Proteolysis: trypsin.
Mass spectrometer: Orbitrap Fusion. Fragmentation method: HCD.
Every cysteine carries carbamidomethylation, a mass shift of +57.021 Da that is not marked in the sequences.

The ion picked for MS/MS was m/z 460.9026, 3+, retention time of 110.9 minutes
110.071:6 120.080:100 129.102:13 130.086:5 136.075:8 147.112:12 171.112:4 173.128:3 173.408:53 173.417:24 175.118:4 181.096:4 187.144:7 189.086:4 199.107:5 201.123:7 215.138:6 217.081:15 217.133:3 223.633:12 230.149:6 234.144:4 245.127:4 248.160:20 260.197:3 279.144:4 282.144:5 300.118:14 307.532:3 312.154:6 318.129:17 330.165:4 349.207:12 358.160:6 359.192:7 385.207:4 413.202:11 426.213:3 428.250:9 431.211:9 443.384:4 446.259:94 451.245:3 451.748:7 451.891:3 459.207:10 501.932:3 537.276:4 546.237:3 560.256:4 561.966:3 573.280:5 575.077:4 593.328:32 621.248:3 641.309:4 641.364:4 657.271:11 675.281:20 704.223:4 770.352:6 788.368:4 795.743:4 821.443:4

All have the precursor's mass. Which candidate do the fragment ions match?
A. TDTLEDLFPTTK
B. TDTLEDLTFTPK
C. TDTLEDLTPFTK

Choice A (TDTLEDLFPTTK).

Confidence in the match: 99%
Fragment assignments:
120.080 → immonium F
446.259 → y4
593.328 → y5
675.281 → b6
248.160 → y2
318.129 → b3
217.081 → b2
300.118 → b3-H2O
129.102 → y1-H2O
147.112 → y1
349.207 → y3
223.633 → y4^2+
413.202 → b4-H2O
657.271 → b6-H2O
459.207 → internal DTLE
428.250 → y4-H2O
431.211 → b4
187.144 → internal TL-CO
312.154 → internal DTL-H2O
215.138 → internal TL
230.149 → y2-H2O
358.160 → internal LED
770.352 → b7-H2O
130.086 → y1-NH3
199.107 → internal PT
788.368 → b7
245.127 → internal FP
189.086 → a2
171.112 → internal PT-CO
560.256 → b5
181.096 → internal PT-H2O
821.443 → y7
330.165 → internal DTL
217.133 → internal FP-CO